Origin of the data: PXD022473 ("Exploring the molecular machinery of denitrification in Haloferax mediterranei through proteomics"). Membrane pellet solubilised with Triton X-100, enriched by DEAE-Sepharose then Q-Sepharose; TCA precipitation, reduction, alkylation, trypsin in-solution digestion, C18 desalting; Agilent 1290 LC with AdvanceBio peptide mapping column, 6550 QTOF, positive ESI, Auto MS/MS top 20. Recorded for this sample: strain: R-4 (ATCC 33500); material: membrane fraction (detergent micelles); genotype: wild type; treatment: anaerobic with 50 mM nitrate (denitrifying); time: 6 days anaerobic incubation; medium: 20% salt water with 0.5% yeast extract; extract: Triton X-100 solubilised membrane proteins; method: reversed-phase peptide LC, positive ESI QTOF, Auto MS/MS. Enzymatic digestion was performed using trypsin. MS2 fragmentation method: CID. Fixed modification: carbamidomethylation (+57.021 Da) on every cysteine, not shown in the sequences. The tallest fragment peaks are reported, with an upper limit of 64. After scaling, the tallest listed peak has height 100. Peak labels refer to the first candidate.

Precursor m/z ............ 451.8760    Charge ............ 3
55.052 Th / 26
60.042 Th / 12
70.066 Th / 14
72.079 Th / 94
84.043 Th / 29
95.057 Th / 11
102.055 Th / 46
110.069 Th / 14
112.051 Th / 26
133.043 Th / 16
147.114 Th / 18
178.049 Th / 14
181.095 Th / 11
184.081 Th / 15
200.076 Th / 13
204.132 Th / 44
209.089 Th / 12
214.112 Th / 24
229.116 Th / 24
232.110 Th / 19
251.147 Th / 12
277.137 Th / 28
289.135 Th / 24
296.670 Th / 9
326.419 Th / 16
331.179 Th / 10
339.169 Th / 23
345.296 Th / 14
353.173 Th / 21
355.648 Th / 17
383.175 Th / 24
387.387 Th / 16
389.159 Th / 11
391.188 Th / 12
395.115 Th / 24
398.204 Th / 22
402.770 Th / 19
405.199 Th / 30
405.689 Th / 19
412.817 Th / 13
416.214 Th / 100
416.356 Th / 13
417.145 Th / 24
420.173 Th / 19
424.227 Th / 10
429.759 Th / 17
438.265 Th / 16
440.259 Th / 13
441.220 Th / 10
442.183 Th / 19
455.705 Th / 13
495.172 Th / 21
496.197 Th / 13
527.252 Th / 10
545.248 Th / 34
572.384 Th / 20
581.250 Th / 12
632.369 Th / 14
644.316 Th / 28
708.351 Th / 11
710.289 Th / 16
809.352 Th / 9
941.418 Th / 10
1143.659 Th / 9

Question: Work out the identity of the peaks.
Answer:
147.114,y1 +K
204.132,y2 +G
416.214,y4 +PN[+0.9840]
545.248,y5 +E
644.316,y6 +V
581.250,b5
710.289,b6 +E
355.648,b6^2+
809.352,b7 +V
527.252,y5-H2O
70.066,immonium P
72.079,immonium V
84.043,immonium E-H2O
102.055,immonium E
110.069,immonium H
133.043,immonium C(cam)

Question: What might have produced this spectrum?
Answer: SPHCVEVEPN[+0.9840]GK [0.99]

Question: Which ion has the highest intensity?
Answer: The peak at m/z 416.214 belongs to y4, i.e. the last 4 residues (PNGK), charge 1+.

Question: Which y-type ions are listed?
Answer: y1, y2, y4, y5 and y6.

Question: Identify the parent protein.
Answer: Nitrous-oxide reductase (nosZ, I3R9L6), residues 362 to 373.

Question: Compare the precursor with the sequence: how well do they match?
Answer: Error in ppm: +2.3 (calculated m/z 451.8750).